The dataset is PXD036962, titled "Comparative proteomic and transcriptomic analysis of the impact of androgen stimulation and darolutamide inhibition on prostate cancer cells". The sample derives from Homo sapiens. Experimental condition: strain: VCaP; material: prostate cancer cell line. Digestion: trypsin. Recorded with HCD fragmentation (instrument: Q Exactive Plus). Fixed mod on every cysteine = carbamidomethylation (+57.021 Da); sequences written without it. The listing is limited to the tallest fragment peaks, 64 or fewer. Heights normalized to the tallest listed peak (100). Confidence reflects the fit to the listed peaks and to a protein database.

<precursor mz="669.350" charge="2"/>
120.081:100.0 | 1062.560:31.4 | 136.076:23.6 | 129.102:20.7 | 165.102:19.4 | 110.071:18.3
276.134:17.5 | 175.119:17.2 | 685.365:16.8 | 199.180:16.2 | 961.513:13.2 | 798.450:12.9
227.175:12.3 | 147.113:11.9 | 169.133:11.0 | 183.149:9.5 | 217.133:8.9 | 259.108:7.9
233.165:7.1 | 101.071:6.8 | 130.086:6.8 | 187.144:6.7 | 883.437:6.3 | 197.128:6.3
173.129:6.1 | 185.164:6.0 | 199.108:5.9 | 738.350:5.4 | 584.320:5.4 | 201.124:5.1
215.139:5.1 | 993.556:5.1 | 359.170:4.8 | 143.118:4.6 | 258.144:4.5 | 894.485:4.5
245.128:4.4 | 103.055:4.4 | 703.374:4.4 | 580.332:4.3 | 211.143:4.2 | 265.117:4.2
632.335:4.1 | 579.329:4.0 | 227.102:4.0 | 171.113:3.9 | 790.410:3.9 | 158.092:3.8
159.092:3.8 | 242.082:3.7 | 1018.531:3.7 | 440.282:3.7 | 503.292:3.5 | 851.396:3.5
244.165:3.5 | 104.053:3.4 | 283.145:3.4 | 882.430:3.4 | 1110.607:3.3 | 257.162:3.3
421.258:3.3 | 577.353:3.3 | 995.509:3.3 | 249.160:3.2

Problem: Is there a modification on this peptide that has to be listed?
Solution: No.

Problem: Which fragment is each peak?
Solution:
| m/z | ion |
|---|---|
| 175.119 | y1 |
| 421.258 | y3 |
| 584.320 | y4 |
| 685.365 | y5 |
| 798.450 | y6 |
| 961.513 | y7 |
| 1062.560 | y8 |
| 276.134 | b2 |
| 158.092 | y1-NH3 |
| 257.162 | y2-NH3 |
| 259.108 | b2-NH3 |
| 359.170 | b3-H2O |
| 187.144 | int(IT-CO) |
| 197.128 | int(IT-H2O) |
| 215.139 | int(IT) |
| 265.117 | int(TY) |
| 101.071 | Q immonium |
| 120.081 | F immonium |
| 136.076 | Y immonium |

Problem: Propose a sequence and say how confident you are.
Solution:
#1 FQTYITYFVR | firm

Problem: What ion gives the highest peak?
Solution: m/z 120.081 represents F immonium, namely the immonium ion of phenylalanine.

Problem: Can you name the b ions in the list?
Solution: b2.

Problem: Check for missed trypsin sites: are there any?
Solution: There are none.

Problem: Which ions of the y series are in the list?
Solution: y1, y3, y4, y5, y6, y7 and y8.